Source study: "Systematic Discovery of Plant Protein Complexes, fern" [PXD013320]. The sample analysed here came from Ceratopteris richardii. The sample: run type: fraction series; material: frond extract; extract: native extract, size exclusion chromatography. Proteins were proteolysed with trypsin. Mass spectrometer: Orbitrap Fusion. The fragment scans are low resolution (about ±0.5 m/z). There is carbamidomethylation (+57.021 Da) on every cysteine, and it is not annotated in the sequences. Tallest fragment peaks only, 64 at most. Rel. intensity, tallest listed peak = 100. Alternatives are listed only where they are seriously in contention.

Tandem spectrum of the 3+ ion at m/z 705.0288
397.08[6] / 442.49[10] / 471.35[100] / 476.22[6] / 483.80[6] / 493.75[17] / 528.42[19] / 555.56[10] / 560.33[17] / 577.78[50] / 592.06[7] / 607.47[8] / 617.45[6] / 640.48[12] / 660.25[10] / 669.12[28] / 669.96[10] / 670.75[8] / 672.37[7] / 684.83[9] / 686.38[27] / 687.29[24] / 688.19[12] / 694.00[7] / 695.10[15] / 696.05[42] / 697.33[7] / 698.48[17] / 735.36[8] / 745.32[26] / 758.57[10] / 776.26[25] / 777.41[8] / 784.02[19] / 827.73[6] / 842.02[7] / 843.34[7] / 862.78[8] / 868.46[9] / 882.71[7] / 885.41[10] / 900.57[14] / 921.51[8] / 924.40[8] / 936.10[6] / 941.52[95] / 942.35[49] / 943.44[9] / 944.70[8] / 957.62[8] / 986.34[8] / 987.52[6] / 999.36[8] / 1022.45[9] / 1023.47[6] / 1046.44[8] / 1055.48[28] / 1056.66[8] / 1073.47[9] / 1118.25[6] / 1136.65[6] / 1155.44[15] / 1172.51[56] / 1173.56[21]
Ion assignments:
ion	m/z
y5+	560.33
y7+	745.32
y9++	471.35
y16++	784.02
b9+	776.26
b11+	986.34
b11++	493.75
b12+	1073.47
b13+	1172.51
b15++	684.83
b19++	885.41
y9-NH3+	924.40
y14-H2O++	696.05
b12-H2O++	528.42
b13-H2O++	577.78
y9+ or b20++	941.52
b11+ isotope	987.52
b13+ isotope	1173.56
What it could be: {"GM[Oxidation]GAVDTGAPLSVPVGQNTLGR": 0.90}
Mods: oxidation on M2
Precursor error: +0.6 ppm
Matched intensity: 51%
Cleavages seen: 8 of 21
Observed mass: 2112.065 Da
Residues whose order the peaks leave open: G1-D6, T7-A9, P10-L11, P14-V15, G16-Q17, N18-T19, L20-R22